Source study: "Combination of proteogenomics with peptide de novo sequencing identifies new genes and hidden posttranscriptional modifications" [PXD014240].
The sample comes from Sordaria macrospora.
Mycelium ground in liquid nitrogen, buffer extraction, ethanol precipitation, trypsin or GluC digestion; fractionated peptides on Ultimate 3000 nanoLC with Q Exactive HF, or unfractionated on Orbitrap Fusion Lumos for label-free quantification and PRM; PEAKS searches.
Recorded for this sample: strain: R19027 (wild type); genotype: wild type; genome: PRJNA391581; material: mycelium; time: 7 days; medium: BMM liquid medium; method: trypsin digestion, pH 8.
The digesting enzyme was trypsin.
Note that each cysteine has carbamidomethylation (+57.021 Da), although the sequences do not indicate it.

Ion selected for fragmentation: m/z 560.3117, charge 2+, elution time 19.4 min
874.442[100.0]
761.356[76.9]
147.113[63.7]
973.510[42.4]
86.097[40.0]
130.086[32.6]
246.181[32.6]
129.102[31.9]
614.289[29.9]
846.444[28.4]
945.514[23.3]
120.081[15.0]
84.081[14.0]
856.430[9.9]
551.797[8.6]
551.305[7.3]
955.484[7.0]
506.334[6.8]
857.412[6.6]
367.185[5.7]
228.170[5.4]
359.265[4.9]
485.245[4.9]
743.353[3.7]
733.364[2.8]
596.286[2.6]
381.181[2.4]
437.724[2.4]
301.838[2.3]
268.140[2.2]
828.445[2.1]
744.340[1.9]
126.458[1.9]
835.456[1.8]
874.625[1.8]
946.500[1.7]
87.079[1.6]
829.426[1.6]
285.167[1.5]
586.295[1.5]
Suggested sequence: QRAEEFLVK, firm, 99%
PTMs: none
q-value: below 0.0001
Taxon: Sordaria macrospora
Precursor neutral mass: 1118.609 Da
Explained peaks:
| m/z | ion |
|---|---|
| 84.081 | immonium K-17 |
| 86.097 | immonium L/I |
| 120.081 | immonium F |
| 129.102 | y1-18 |
| 130.086 | y1-17 |
| 147.113 | y1 |
| 228.170 | y2-18 |
| 246.181 | y2 |
| 268.140 | b2-17 |
| 285.167 | b2 |
| 359.265 | y3 |
| 381.181 | b6^2 |
| 437.724 | b7^2 |
| 485.245 | b4 |
| 506.334 | y4 |
| 551.305 | prec-18^2 |
| 551.797 | prec-17^2 |
| 586.295 | a5 |
| 614.289 | b5 |
| 733.364 | a6 |
| 743.353 | b6-18 |
| 761.356 | b6 |
| 835.456 | y7 |
| 846.444 | a7 |
| 856.430 | b7-18 |
| 857.412 | b7-17 |
| 874.442 | b7 |
| 945.514 | a8 |
| 973.510 | b8 |